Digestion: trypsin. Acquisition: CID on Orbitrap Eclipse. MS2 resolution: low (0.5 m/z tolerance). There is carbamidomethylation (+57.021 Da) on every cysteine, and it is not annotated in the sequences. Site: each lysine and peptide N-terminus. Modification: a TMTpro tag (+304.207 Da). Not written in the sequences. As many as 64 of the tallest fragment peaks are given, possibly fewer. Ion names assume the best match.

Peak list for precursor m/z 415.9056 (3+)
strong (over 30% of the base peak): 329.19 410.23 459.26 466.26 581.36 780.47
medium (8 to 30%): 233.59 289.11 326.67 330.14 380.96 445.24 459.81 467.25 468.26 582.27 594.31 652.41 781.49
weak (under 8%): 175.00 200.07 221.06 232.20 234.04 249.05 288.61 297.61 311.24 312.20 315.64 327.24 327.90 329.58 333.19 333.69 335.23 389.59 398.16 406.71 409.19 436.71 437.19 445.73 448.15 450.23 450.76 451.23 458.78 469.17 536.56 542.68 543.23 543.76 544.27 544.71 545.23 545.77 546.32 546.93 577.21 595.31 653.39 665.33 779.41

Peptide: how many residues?
Residues: 8.

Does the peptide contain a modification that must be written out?
None to report.

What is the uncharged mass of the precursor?
1244.695 Da, from (m/z − 1.00728) × 3.

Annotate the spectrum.
* 232.20 = y2
* 233.59 = y4^2
* 289.11 = y5-17^2 or y5-18^2
* 297.61 = y5^2
* 326.67 = b3^2
* 329.19 = y3
* 333.19 = y6^2
* 410.23 = prec-18^3
* 459.26 = b5^2
* 466.26 = y4
* 467.25 = y4 iso1
* 468.26 = b1
* 469.17 = b1 iso1
* 581.36 = b2
* 582.27 = b2 iso1
* 594.31 = y5
* 595.31 = y5 iso1
* 652.41 = b3
* 653.39 = b3 iso1
* 665.33 = y6
* 780.47 = b4
* 781.49 = b4 iso1

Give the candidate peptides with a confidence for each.
YLAQHPGR [very strong]

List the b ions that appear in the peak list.
b1, b2, b3, b4 and b5.

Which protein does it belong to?
Transcriptional regulatory protein glnR (KY5_3793, A0A291QAT7), residues 160 to 167 (not unique: other genes encoding it, 1).

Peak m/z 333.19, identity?
The m/z 333.19 peak is y6^2, meaning the last 6 residues (AQHPGR), charge 2+.